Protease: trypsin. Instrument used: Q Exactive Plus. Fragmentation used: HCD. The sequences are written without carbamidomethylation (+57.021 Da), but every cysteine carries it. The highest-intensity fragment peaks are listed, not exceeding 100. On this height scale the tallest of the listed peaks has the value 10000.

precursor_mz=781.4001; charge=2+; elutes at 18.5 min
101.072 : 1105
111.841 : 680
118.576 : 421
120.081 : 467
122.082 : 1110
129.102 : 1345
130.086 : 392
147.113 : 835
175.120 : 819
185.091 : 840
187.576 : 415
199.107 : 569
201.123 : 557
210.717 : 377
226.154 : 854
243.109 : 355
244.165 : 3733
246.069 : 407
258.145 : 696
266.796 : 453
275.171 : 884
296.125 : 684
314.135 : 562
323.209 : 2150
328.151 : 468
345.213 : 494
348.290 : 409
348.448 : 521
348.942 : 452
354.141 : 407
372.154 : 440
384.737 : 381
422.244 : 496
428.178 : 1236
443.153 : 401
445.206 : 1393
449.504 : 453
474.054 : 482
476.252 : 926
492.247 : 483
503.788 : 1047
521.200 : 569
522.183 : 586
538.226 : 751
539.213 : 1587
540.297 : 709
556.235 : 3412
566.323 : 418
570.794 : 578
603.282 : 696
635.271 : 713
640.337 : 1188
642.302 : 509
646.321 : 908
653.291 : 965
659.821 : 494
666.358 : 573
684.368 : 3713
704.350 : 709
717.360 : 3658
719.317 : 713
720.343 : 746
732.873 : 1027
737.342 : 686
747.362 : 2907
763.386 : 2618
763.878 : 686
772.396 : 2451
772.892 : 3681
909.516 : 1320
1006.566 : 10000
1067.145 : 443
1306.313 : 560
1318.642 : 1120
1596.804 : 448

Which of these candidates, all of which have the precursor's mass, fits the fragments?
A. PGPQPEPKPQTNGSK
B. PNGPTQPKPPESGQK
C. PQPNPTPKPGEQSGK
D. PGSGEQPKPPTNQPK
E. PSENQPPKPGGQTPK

E. Matched b and y ions by option: 2 for A, 3 for B, 2 for C, 12 for D and 15 for E.

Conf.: 0.99
Peak annotations: 1006.566 y10 | 244.165 y2 | 684.368 y7 | 772.892 parent-NH3++ | 556.235 b5 | 772.396 parent-H2O++ | 323.209 int(PPK) | 539.213 b5-NH3 | 129.102 y1-H2O | 909.516 y9 | 428.178 b4 | 1318.642 b13 | 101.072 immonium Q | 503.788 y10++ | 732.873 y14++ | 653.291 b6 | 226.154 y2-H2O | 185.091 b2 | 147.113 y1 | 538.226 b5-H2O | 635.271 b6-H2O | 296.125 b3-H2O | 666.358 y7-H2O | 199.107 int(TP) | 314.135 b3 | 345.213 y3 | 659.821 b13++ | 372.154 int(ENQ) | 354.141 int(ENQ-H2O) | 130.086 y1-NH3 | 243.109 int(NQ)